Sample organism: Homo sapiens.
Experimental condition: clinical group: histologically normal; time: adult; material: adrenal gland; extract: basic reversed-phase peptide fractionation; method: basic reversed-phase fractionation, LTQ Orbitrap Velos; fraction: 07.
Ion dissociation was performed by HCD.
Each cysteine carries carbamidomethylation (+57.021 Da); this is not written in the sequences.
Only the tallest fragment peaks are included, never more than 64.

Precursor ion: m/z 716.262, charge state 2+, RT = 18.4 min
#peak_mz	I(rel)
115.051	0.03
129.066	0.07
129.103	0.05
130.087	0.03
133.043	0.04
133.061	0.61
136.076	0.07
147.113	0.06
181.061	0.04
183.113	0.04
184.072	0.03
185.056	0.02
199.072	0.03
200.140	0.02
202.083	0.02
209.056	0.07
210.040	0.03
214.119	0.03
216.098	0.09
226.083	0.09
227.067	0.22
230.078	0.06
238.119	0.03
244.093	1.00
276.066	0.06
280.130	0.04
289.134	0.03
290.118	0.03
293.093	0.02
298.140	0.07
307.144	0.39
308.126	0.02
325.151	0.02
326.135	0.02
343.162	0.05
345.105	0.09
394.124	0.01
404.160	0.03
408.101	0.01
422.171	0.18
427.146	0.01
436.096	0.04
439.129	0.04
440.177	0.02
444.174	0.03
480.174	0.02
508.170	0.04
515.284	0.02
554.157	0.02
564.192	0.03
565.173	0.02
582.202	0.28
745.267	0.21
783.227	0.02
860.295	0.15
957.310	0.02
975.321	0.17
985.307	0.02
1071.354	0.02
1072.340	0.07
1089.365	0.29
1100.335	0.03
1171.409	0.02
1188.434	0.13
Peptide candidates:
1. DQVNDDYCDCK	99%
Matched intensity: 77% | Protein: Glucosidase 2 subunit beta (PRKCSH, P14314) | Order not shown by the fragments: D1-Q2
Explained peaks: 147.11 y1 +K, 307.14 y2 +C, 422.17 y3 +D, 582.20 y4 +C, 745.27 y5 +Y, 860.30 y6 +D, 975.32 y7 +D, 1089.37 y8 +N, 1188.43 y9 +V, 244.09 b2 +DQ, 343.16 b3 +V, 129.10 y1-H2O, 130.09 y1-NH3, 289.13 y2-H2O, 290.12 y2-NH3, 404.16 y3-H2O, 564.19 y4-H2O, 565.17 y4-NH3, 957.31 y7-H2O, 1071.35 y8-H2O, 1072.34 y8-NH3, 1171.41 y9-NH3, 226.08 b2-H2O, 227.07 b2-NH3, 325.15 b3-H2O, 326.14 b3-NH3, 440.18 b4-NH3, 216.10 a2, 202.08 internal ND-CO, 214.12 internal VN, 230.08 internal ND, 276.07 internal CD, 345.11 internal NDD, 394.12 internal DDY, 436.10 internal CDC, 439.13 internal DYC, 444.17 internal VNDD, 508.17 internal NDDY, 554.16 internal DDYC, 133.04 imm C(cam), 136.08 imm Y